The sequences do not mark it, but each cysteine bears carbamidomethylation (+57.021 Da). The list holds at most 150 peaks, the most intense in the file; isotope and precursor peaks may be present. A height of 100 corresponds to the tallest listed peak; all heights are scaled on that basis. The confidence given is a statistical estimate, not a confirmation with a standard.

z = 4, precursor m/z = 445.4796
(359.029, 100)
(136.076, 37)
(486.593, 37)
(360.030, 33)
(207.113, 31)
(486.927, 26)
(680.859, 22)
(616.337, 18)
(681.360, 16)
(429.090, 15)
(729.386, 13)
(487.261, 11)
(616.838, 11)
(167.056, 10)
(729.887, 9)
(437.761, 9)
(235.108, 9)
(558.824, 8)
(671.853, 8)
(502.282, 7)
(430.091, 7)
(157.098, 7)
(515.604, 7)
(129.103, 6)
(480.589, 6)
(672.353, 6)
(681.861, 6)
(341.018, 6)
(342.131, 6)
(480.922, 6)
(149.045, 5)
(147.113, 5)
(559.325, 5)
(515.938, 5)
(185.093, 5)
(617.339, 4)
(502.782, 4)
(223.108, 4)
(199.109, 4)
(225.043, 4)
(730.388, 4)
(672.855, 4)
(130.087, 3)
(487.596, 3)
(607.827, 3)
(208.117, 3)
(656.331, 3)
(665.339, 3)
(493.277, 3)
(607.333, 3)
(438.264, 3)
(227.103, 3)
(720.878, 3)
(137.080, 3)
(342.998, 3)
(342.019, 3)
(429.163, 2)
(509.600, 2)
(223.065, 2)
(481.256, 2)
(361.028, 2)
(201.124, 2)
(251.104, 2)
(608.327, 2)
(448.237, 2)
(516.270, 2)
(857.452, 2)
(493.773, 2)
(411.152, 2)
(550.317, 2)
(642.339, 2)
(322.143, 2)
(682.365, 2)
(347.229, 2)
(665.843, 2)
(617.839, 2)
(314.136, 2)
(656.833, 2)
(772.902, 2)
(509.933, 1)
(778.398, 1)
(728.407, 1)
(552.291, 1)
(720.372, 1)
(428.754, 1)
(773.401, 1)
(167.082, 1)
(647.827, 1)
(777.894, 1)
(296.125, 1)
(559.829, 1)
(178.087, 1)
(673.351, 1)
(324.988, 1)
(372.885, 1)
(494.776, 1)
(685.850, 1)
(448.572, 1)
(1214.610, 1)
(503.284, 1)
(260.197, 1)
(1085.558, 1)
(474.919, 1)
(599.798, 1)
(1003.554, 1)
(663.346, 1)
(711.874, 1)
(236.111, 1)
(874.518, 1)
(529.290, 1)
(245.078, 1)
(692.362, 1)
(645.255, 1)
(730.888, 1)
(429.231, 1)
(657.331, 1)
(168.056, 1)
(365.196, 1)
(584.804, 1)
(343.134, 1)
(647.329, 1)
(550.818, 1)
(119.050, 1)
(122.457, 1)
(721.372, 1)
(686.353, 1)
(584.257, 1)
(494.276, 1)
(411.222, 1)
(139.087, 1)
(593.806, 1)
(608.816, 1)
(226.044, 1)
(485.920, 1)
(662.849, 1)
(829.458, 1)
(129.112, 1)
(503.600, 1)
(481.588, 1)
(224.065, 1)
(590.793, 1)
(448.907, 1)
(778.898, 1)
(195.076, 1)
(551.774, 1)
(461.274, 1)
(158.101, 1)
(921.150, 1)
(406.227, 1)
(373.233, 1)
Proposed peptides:
#1 AYSPEDLEERKNSLK [very high]
Mods: none | Monoisotopic mass: 1777.8846 Da | Mass error: +2.6 ppm | Backbone bonds with an ion: 11 of 14 | Protein: Gem-associated protein 6 (GEMIN6, Q8WXD5) | Position in protein: 93-107 | Taxon: Homo sapiens | Order not fixed by the main ion series: A1-Y2, E9-K11
Fragment assignments:
136.076 imm Y
486.593 y12^3+
207.113 a2
486.927 y12^3+ iso1
680.859 y11^2+
616.337 y10^2+
681.360 y11^2+ iso1
729.386 y12^2+
487.261 y12^3+ iso2
616.838 y10^2+ iso1
729.887 y12^2+ iso1
437.761 y7^2+
235.108 b2
558.824 y9^2+
671.853 y11-18^2+
502.282 y8^2+
157.098 internal SP-28
515.604 y13^3+
129.103 y1-18
672.353 y11-18^2+ iso1
681.861 y11^2+ iso2
342.131 internal PED
147.113 y1
559.325 y9^2+ iso1
515.938 y13^3+ iso1
185.093 internal SP
617.339 y10^2+ iso2
502.782 y8^2+ iso1
223.108 internal YS-28
199.109 internal PE-28
730.388 y12^2+ iso2
672.855 y11-18^2+ iso2
130.087 y1-17
487.596 y12^3+ iso3
607.827 y10-17^2+
208.117 a2 iso1
493.277 y8-18^2+
607.333 y10-18^2+
438.264 y7^2+ iso1
227.103 internal PE
720.878 y12-17^2+
137.080 imm Y iso1
429.163 internal SPED
201.124 internal SL
251.104 internal YS
608.327 y10-17^2+ iso1
516.270 y13^3+ iso2
322.143 b3
682.365 y11^2+ iso3
347.229 y3
617.839 y10^2+ iso3
314.136 internal SPE
772.902 y13^2+
428.754 y7-18^2+
773.401 y13^2+ iso1
167.082 internal SP-18
296.125 internal SPE-18
559.829 y9^2+ iso2
673.351 y11-18^2+ iso3
372.885 y9^3+
503.284 y8^2+ iso2
260.197 y2
1003.554 y8
236.111 b2 iso1
874.518 y7
245.078 internal ED
645.255 b6-18
730.888 y12^2+ iso3
365.196 y12^4+
343.134 internal PED iso1
584.257 internal PEDLE
461.274 y4
158.101 internal SP-28 iso1

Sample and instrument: Species of origin: Homo sapiens. Proteins were cut into peptides with trypsin. Method used for fragmentation: HCD.